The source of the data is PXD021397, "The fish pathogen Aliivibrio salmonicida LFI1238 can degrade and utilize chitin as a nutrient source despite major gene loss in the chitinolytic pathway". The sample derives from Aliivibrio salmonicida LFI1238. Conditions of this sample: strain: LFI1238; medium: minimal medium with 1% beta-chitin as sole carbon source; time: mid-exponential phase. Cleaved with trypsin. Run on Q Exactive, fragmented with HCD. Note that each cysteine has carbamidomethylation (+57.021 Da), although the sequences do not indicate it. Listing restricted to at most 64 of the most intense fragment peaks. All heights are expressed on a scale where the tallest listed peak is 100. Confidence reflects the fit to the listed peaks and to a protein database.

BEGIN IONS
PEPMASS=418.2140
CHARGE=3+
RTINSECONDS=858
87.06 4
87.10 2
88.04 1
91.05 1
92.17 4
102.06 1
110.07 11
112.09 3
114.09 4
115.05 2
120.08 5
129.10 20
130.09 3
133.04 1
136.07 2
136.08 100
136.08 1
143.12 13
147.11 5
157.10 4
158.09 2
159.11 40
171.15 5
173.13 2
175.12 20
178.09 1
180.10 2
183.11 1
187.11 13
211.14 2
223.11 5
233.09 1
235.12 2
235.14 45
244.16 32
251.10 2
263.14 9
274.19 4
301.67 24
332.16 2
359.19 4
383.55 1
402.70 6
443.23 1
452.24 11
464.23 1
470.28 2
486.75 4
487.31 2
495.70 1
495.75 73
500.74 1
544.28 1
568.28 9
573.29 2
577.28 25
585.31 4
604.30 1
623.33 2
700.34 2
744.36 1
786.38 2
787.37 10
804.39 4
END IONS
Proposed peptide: VYSVSDDGRVR [confident, 99%]
Elemental formula: C52H85N17O19; Share of listed intensity explained: 81%; Backbone bonds with an ion: 9 of 10; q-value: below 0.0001; Protein match: Lipoprotein (VSAL_I0919, B6EI93); Location: 41-51; Protein's organism: Aliivibrio salmonicida; Residues whose order the peaks leave open: G8-R9
Peak assignments: 88.04: D immonium, 112.09: R-17 immonium, 136.08: Y immonium, 158.09: y1-17, 159.11: int(SV-28), 175.12: y1, 187.11: int(SV), 223.11: int(YS-28), 233.09: int(YS-18), 235.14: a2, 244.16: y4^2, 251.10: int(YS), 263.14: b2, 274.19: y2, 301.67: y5^2, 332.16: b3-18, 359.19: y6^2, 402.70: y7^2, 443.23: y8-18^2, 452.24: y8^2, 470.28: y4-17, 486.75: y9-18^2, 487.31: y4, 495.75: y9^2, 568.28: y10-18^2, 577.28: y10^2, 585.31: y5-17, 700.34: y6-17, 786.38: y7-18, 787.37: y7-17, 804.39: y7